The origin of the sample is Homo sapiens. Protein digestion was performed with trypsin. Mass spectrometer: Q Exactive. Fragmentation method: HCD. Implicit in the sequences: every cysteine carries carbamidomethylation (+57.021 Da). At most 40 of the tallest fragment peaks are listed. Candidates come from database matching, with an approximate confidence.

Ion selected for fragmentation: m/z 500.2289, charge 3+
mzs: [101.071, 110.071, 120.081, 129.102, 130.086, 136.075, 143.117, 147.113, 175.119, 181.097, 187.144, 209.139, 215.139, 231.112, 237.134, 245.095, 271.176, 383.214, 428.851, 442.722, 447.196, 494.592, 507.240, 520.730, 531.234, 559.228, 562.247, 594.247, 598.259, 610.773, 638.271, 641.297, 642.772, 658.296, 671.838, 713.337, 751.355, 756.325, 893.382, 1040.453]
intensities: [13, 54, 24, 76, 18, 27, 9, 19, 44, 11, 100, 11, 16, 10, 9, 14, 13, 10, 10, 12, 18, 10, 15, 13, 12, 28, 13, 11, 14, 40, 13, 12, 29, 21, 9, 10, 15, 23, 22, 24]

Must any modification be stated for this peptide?
Yes, the peptide bears oxidation on M4.

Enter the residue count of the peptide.
12 residues.

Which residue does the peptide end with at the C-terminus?
Arginine, R.

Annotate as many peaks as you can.
110.07 (immonium H); 120.08 (immonium F); 175.12 (y1); 187.14 (a2); 215.14 (b2); 245.10 (internal PM[+15.9949]); 383.21 (y3); 428.85 (y10+++); 447.20 (y7++); 520.73 (y8++); 562.25 (y9-CH4SO++); 594.25 (y9++); 610.77 (y10-CH4SO++); 641.30 (y5); 642.77 (y10++); 756.33 (y6); 893.38 (y7); 1040.45 (y8)

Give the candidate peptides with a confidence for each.
TLPM[+15.9949]FHDEEHAR
Reliability: 99%